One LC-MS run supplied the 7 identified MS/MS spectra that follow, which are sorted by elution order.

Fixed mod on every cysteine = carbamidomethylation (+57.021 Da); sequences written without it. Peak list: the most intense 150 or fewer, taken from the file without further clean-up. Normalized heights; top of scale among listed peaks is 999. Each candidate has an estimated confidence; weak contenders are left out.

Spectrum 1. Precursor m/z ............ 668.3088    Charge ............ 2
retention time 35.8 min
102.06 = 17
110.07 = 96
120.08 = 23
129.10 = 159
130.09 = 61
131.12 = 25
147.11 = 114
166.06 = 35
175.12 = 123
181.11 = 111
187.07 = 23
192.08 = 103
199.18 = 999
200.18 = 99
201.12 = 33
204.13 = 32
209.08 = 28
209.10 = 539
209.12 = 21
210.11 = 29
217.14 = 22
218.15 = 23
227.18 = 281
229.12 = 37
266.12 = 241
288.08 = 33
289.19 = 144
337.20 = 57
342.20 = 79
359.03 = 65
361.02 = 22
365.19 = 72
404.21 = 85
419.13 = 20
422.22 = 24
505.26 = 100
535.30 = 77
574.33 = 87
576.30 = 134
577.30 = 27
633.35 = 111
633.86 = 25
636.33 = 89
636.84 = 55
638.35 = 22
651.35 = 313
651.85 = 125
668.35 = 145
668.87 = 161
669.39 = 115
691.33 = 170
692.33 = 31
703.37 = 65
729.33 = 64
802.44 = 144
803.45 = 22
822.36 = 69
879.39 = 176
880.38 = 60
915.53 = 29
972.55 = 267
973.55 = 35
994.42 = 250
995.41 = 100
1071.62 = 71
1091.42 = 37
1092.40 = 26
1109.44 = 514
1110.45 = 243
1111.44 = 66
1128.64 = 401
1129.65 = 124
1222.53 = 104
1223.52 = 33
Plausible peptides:
  ILDDGMDATDAAK (very high, 99%)
Modified residues: none | Elemental formula: C54H90N14O23S | Mass error: +0.5 ppm | Cleavages seen: 12 of 12 | Source protein: Substrate-binding region of ABC-type glycine betaine transport system (Pden_2285, A1B4D2) | Residues the ladder does not order: none
Matched peaks: 129.10 is y1-H2O, 130.09 is y1-NH3, 147.11 is y1, 187.07 is int(DA), 199.18 is a2, 200.18 is a2 isotope, 201.12 is y2-NH3, 218.15 is y2, 227.18 is b2, 229.12 is int(LD), 288.08 is int(DDG), 289.19 is y3, 342.20 is b3, 404.21 is y4, 419.13 is int(DDGM), 505.26 is y5, 576.30 is y6, 691.33 is y7, 692.33 is y7 isotope, 822.36 is y8, 879.39 is y9, 994.42 is y10, 995.41 is y10 isotope, 1109.44 is y11, 1110.45 is y11 isotope, 1222.53 is y12

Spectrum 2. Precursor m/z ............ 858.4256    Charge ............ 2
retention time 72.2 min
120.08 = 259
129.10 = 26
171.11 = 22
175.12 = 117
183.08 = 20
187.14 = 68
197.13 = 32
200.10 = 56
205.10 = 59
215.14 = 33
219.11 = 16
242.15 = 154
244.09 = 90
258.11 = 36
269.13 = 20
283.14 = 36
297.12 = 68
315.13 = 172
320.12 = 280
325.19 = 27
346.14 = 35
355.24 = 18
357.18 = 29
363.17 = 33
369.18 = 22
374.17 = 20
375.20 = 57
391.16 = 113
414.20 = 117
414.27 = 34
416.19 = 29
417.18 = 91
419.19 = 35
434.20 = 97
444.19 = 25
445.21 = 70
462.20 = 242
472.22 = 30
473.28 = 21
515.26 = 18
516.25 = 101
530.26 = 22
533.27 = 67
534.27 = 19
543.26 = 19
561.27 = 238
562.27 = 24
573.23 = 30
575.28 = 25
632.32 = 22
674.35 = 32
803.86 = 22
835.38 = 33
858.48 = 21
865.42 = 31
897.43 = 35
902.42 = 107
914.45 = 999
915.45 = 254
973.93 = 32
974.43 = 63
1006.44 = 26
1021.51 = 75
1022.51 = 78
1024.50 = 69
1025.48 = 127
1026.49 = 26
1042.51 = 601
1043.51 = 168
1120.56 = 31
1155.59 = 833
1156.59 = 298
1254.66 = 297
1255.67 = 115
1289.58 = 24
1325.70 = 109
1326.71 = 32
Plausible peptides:
  FGDAAVIQPNAAWAER (very high, 99%)
Modified residues: none | Elemental formula: C77H114N22O23 | Mass error: -3.5 ppm | Cleavages seen: 11 of 15 | Source protein: SAM-dependent methyltransferase (Pden_1954, A1B3F2) | Residues the ladder does not order: F1-G2, P9-A11, A14-E15
Matched peaks: 120.08 is Imm-F, 171.11 is int(AV), 175.12 is y1, 205.10 is b2, 242.15 is int(IQ), 244.09 is int(GDA), 258.11 is int(DAA), 283.14 is int(PNA), 315.13 is int(GDAA), 320.12 is b3, 355.24 is int(AAVI), 357.18 is int(DAAV), 363.17 is a4, 375.20 is y3, 391.16 is b4, 434.20 is a5, 444.19 is b5-H2O, 462.20 is b5, 533.27 is a6, 534.27 is a6 isotope, 543.26 is b6-H2O, 561.27 is b6, 632.32 is y5, 674.35 is b7, 897.43 is y8-NH3, 914.45 is y8, 915.45 is y8 isotope, 1024.50 is y9-H2O, 1025.48 is y9-NH3, 1026.49 is y9-NH3 isotope, 1042.51 is y9, 1043.51 is y9 isotope, 1155.59 is b12, 1156.59 is b12 isotope, 1254.66 is y11, 1255.67 is y11 isotope, 1325.70 is y12, 1326.71 is y12 isotope

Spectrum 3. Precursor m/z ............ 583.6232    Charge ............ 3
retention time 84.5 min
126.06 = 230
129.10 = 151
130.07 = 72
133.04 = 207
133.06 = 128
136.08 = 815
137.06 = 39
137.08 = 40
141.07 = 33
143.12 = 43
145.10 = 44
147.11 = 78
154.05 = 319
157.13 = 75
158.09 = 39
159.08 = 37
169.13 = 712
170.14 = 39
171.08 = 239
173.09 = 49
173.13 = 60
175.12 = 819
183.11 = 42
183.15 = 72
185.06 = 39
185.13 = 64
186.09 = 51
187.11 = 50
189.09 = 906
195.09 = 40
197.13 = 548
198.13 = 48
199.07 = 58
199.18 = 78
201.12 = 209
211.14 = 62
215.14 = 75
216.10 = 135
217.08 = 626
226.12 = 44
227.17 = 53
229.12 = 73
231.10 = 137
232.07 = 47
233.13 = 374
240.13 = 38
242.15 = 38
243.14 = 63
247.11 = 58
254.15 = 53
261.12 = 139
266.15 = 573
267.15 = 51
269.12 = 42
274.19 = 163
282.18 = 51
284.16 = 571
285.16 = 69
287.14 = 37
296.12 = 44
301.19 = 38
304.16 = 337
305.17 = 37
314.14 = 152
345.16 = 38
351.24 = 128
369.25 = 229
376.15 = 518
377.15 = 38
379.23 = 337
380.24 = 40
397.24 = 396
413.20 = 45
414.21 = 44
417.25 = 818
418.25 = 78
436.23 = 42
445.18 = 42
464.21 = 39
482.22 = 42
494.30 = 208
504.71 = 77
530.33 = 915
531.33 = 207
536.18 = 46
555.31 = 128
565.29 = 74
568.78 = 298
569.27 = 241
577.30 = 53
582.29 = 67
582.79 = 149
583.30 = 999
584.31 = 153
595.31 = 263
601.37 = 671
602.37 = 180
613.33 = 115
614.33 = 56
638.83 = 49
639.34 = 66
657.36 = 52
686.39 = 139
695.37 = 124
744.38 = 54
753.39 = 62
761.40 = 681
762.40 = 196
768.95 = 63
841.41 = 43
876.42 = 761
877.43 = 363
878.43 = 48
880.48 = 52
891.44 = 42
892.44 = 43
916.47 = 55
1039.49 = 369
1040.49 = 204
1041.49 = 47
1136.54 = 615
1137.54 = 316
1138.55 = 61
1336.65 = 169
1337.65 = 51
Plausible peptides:
  SEPVSLPYDCALLER (very high, 99%)
Modified residues: only the fixed ones | Elemental formula: C76H121N19O26S | Mass error: +1.5 ppm | Cleavages seen: 12 of 14 | Source protein: Ureidoglycolate hydrolase (Pden_2103, A1B3V1) | Residues the ladder does not order: S1-E2, S5-L6
Matched peaks: 133.04 is Imm-C(cam), 136.08 is Imm-Y, 137.08 is Imm-Y isotope, 157.13 is int(AL-CO), 158.09 is y1-NH3, 169.13 is int(PV-CO), 170.14 is int(PV-CO) isotope, 173.13 is int(SL-CO), 175.12 is y1, 183.11 is int(SL-H2O), 183.15 is int(LP-CO), 185.13 is int(AL), 187.11 is int(VS), 189.09 is a2, 197.13 is int(PV), 198.13 is int(PV) isotope, 199.07 is b2-H2O, 199.18 is int(LL-CO), 201.12 is int(SL), 211.14 is int(LP), 215.14 is int(LE-CO), 217.08 is b2, 227.17 is int(LL), 232.07 is int(CA), 233.13 is int(PY-CO), 243.14 is int(LE), 261.12 is int(PY), 266.15 is int(PVS-H2O), 267.15 is int(PVS-H2O) isotope, 284.16 is int(PVS), 287.14 is y2-NH3, 296.12 is b3-H2O, 301.19 is y5^2, 304.16 is y2, 305.17 is y2 isotope, 314.14 is b3, 345.16 is int(CAL), 376.15 is int(PYD), 377.15 is int(PYD) isotope, 397.24 is int(PVSL), 413.20 is b4, 417.25 is y3, 418.25 is y3 isotope, 482.22 is b5-H2O, 494.30 is int(PVSLP), 530.33 is y4, 531.33 is y4 isotope, 536.18 is int(PYDC), 568.78 is y9^2, 569.27 is y9^2 isotope, 595.31 is b6-H2O, 601.37 is y5, 602.37 is y5 isotope, 657.36 is int(PVSLPY), 744.38 is y6-NH3, 761.40 is y6, 762.40 is y6 isotope, 876.42 is y7, 877.43 is y7 isotope, 878.43 is y7 2nd isotope, 1039.49 is y8, 1040.49 is y8 isotope, 1041.49 is y8 2nd isotope, 1136.54 is y9, 1137.54 is y9 isotope

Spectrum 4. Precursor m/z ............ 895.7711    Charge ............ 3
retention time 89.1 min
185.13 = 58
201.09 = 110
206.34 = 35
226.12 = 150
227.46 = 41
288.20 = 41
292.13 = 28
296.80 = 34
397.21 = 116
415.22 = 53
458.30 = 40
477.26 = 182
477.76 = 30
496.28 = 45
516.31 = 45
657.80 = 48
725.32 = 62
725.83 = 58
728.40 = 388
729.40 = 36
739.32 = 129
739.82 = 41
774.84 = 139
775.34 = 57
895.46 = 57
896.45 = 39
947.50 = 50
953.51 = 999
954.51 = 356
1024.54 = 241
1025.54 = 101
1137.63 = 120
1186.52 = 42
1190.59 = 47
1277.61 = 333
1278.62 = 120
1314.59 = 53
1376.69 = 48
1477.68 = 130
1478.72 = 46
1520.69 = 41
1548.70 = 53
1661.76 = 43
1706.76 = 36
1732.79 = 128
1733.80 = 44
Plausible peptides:
  APFEDRPEWEGYALAPQPDEIVR (high, 90%)
Modified residues: none | Elemental formula: C122H177N31O38 | Mass error: +1.6 ppm | Cleavages seen: 7 of 22 | Source protein: Protein nucleotidyltransferase YdiU (ydiU, A1B9D0) | Residues the ladder does not order: A1-G11, P16-Q17, P18-D19, E20-R23
Matched peaks: 185.13 is int(AL), 226.12 is int(PQ), 292.13 is int(GYA), 477.26 is y8^2, 516.31 is y4, 657.80 is b11^2, 728.40 is y6, 729.40 is y6 isotope, 739.32 is b12^2, 739.82 is b12^2 isotope, 774.84 is b13^2, 775.34 is b13^2 isotope, 953.51 is y8, 954.51 is y8 isotope, 1024.54 is y9, 1025.54 is y9 isotope, 1137.63 is y10, 1314.59 is b11, 1520.69 is a13, 1548.70 is b13, 1661.76 is b14, 1732.79 is b15, 1733.80 is b15 isotope
Apparently also in the isolation window: AEITVSDQEMTQAVLR (2+, m/z 895.95): 201.09 is b2, 288.20 is y2, 415.22 is b4, 947.50 is y8, 1190.59 is y10, 1277.61 is y11, 1376.69 is y12

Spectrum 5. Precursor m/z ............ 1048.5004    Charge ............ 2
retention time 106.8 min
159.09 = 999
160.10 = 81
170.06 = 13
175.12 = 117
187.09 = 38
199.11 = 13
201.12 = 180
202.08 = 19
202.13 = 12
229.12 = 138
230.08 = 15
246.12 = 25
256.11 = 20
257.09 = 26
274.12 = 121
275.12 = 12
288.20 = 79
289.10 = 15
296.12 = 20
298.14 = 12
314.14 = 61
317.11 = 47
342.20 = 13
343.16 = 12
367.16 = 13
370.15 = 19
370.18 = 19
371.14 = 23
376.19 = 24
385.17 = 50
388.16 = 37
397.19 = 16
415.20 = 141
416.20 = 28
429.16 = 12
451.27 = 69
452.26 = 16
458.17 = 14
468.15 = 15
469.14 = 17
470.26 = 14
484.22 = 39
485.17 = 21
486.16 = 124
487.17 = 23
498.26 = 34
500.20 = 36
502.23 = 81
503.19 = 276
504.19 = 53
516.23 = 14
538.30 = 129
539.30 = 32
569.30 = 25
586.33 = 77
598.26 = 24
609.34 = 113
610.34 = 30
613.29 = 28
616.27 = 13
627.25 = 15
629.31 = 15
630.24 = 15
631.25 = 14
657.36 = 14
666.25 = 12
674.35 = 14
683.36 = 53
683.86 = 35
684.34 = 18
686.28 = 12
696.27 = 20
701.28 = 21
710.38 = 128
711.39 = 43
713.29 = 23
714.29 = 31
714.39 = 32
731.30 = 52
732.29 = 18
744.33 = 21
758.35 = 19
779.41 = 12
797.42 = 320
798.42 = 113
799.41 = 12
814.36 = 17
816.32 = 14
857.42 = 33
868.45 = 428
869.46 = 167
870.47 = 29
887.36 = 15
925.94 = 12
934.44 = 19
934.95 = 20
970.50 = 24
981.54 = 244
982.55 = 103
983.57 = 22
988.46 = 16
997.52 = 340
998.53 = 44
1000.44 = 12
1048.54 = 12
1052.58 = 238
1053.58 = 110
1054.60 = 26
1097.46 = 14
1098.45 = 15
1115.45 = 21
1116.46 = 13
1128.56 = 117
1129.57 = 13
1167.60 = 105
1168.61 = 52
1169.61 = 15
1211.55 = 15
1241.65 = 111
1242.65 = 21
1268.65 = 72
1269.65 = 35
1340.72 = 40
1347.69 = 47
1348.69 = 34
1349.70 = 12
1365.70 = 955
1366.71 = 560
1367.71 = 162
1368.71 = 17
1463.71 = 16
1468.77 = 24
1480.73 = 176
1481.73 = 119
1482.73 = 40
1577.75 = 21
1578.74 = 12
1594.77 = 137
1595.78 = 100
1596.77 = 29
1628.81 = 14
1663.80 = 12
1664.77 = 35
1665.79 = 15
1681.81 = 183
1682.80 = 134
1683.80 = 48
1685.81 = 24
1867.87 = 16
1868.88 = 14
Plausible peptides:
  DIWSNDPTDALASTASYLR (very high, 99%)
Modified residues: none | Elemental formula: C91H138N24O33 | Mass error: +0.2 ppm | Cleavages seen: 17 of 18 | Source protein: Lytic murein transglycosylase (Pden_2510, A1B503) | Residues the ladder does not order: D1-I2
Matched peaks: 159.09 is Imm-W, 160.10 is Imm-W isotope, 175.12 is y1, 199.11 is int(PT), 201.12 is a2, 202.08 is int(SN), 202.13 is a2 isotope, 229.12 is b2, 230.08 is int(ND), 246.12 is int(WS-CO), 256.11 is int(WS-H2O), 274.12 is int(WS), 275.12 is int(WS) isotope, 288.20 is y2, 296.12 is int(DPT-H2O), 314.14 is int(DPT), 317.11 is int(SND), 370.15 is int(WSN-H2O), 385.17 is int(PTDA), 388.16 is int(WSN), 397.19 is b3-H2O, 415.20 is b3, 416.20 is b3 isotope, 429.16 is int(DPTD), 451.27 is y3, 484.22 is b4-H2O, 498.26 is int(PTDAL), 502.23 is b4, 503.19 is int(WSND), 504.19 is int(WSND) isotope, 538.30 is y4, 539.30 is y4 isotope, 569.30 is int(PTDALA), 598.26 is b5-H2O, 609.34 is y5, 610.34 is y5 isotope, 616.27 is b5, 674.35 is y13-H2O^2, 710.38 is y6, 711.39 is y6 isotope, 713.29 is b6-H2O, 731.30 is b6, 779.41 is y7-H2O, 797.42 is y7, 798.42 is y7 isotope, 868.45 is y8, 869.46 is y8 isotope, 870.47 is y8 2nd isotope, 925.94 is y17-NH3^2, 934.44 is y17^2, 981.54 is y9, 982.55 is y9 isotope, 1052.58 is y10, 1053.58 is y10 isotope, 1097.46 is b10-H2O, 1098.45 is b10-H2O isotope, 1167.60 is y11, 1168.61 is y11 isotope, 1169.61 is y11 2nd isotope, 1268.65 is y12, 1269.65 is y12 isotope, 1347.69 is y13-H2O, 1348.69 is y13-H2O isotope, 1349.70 is y13-H2O 2nd isotope, 1365.70 is y13, 1366.71 is y13 isotope, 1367.71 is y13 2nd isotope, 1368.71 is y13 3rd isotope, 1463.71 is y14-NH3, 1480.73 is y14, 1481.73 is y14 isotope, 1482.73 is y14 2nd isotope, 1577.75 is y15-NH3, 1594.77 is y15, 1595.78 is y15 isotope, 1596.77 is y15 2nd isotope, 1663.80 is y16-H2O, 1664.77 is y16-NH3, 1665.79 is y16-NH3 isotope, 1681.81 is y16, 1682.80 is y16 isotope, 1683.80 is y16 2nd isotope, 1867.87 is y17, 1868.88 is y17 isotope

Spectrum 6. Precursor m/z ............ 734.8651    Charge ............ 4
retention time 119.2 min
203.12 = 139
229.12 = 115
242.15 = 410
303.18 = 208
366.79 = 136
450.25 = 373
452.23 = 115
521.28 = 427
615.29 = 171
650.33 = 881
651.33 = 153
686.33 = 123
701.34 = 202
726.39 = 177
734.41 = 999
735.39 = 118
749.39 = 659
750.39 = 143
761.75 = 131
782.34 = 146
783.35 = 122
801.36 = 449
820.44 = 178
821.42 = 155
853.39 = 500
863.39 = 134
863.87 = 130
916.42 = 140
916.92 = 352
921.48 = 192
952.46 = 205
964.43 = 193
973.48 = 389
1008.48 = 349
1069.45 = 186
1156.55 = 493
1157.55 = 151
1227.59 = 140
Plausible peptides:
  GRDQLMICGVYAHIGCLATAVEAFQR (high, 90%)
Modified residues: only the fixed ones | Elemental formula: C126H202N38O37S3 | Mass error: +2.0 ppm | Cleavages seen: 9 of 25 | Source protein: Isochorismatase (Pden_2383, A1B4M9) | Residues the ladder does not order: G1-M6, I7-C16, L17-A18, Q25-R26
Matched peaks: 229.12 is int(VE), 242.15 is int(QL), 303.18 is y2, 450.25 is y3, 521.28 is y4, 650.33 is y5, 651.33 is y5 isotope, 701.34 is b6, 749.39 is y6, 750.39 is y6 isotope, 820.44 is y7, 916.42 is b16^2, 921.48 is y8, 973.48 is y18-NH3^2, 1008.48 is b18^2

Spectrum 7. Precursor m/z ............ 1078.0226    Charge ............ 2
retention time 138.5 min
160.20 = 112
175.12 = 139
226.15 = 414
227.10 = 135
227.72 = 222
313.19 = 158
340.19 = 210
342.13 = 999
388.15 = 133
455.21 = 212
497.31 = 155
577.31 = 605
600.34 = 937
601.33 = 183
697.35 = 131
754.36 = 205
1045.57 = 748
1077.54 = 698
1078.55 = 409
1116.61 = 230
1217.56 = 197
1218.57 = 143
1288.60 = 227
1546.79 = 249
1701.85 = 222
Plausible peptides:
  DPEIIDALAANWMDPLQDK (high, 90%)
Modified residues: none | Elemental formula: C95H147N23O32S | Mass error: +0.2 ppm | Cleavages seen: 6 of 18 | Source protein: Glycosyltransferase 61 catalytic domain-containing protein (Pden_2006, A1B3K4) | Residues the ladder does not order: D1-E3, I5-A7, A10-D14, P15-K19
Matched peaks: 227.10 is int(PE), 340.19 is int(PEI), 342.13 is b3, 455.21 is b4, 600.34 is y5, 601.33 is y5 isotope, 697.35 is y6-H2O, 754.36 is b7, 1217.56 is y10, 1218.57 is y10 isotope, 1288.60 is y11

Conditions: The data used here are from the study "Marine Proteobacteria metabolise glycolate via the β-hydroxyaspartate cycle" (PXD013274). Species of origin: Paracoccus denitrificans PD1222. Digested with trypsin. Instrument | Q Exactive.